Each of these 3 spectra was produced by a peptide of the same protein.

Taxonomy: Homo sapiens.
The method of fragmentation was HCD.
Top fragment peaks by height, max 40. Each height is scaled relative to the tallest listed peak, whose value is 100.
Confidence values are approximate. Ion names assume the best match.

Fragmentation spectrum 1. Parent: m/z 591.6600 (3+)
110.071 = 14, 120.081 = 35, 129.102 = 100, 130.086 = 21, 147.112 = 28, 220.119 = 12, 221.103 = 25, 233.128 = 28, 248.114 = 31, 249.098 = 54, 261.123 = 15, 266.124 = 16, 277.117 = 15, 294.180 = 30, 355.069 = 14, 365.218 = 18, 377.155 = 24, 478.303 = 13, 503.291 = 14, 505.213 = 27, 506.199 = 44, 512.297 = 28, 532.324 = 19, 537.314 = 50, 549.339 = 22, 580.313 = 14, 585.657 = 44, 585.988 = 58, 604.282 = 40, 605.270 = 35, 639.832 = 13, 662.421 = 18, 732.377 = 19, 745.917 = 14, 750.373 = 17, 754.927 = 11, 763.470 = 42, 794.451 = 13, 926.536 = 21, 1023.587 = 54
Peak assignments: 147.11 [y1 +K]; 294.18 [y2 +F]; 365.22 [y3 +A]; 478.30 [y4 +L]; 549.34 [y5 +A]; 662.42 [y6 +L]; 763.47 [y7 +T]; 926.54 [y8 +Y]; 1023.59 [y9 +P]; 512.30 [y9++]; 266.12 [b2 +QH]; 129.10 [y1-H2O]; 130.09 [y1-NH3]; 503.29 [y9-H2O++]; 745.92 [y13-NH3++]; 248.11 [b2-H2O]; 249.10 [b2-NH3]; 377.16 [b3-NH3]; 505.21 [b4-H2O]; 506.20 [b4-NH3]; 604.28 [b5-H2O]; 605.27 [b5-NH3]; 732.38 [b6-H2O]; 639.83 [b11-NH3++]; 585.66 [parent-H2O+++]; 585.99 [parent-NH3+++]; 233.13 [internal-PY-CO]; 261.12 [internal-PY]; 110.07 [immonium H]; 120.08 [immonium F]
Peptide call: QHQEVKPYTLALAFK
Certainty: 99%

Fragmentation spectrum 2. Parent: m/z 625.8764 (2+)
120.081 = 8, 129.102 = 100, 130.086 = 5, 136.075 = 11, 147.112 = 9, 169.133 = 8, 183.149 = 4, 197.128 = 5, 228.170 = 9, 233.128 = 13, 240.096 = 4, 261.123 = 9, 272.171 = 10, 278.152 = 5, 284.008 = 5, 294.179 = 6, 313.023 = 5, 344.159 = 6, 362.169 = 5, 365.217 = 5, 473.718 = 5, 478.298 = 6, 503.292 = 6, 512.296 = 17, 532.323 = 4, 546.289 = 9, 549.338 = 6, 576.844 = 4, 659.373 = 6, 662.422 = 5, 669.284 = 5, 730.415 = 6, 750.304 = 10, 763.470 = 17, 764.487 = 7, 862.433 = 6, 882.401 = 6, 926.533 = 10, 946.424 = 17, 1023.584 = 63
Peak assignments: 147.11 [y1 +K]; 294.18 [y2 +F]; 365.22 [y3 +A]; 478.30 [y4 +L]; 549.34 [y5 +A]; 662.42 [y6 +L]; 763.47 [y7 +T]; 926.53 [y8 +Y]; 1023.58 [y9 +P]; 512.30 [y9++]; 228.17 [b2 +VK]; 129.10 [y1-H2O]; 130.09 [y1-NH3]; 503.29 [y9-H2O++]; 233.13 [internal-PY-CO]; 261.12 [internal-PY]; 344.16 [internal-PYT-H2O]; 362.17 [internal-PYT]; 546.29 [internal-PYTLA]; 659.37 [internal-PYTLAL]; 120.08 [immonium F]; 136.08 [immonium Y]
Peptide call: VKPYTLALAFK
Certainty: 99%

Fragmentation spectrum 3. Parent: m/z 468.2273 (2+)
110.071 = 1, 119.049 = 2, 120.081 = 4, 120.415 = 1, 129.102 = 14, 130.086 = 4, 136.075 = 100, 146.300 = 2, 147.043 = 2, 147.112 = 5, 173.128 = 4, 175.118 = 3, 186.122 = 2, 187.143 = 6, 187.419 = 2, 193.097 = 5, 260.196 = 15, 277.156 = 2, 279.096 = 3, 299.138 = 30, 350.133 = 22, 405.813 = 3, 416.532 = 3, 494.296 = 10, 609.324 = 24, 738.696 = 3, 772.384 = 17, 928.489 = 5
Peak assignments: 147.11 [y1 +K]; 260.20 [y2 +L]; 494.30 [y4 +AY]; 609.32 [y5 +D]; 772.38 [y6 +Y]; 129.10 [y1-H2O]; 130.09 [y1-NH3]; 299.14 [a2]; 277.16 [internal-YL]; 279.10 [internal-YD]; 350.13 [internal-YDA]; 136.08 [immonium Y]
Peptide call: YYDAYLK
Certainty: 99%

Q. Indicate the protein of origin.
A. 5-formyltetrahydrofolate cyclo-ligase (MTHFS, P49914).

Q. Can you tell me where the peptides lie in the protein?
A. YYDAYLK (152-158), QHQEVKPYTLALAFK (162-176), VKPYTLALAFK (166-176).

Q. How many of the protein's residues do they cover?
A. 22/203 residues (11%).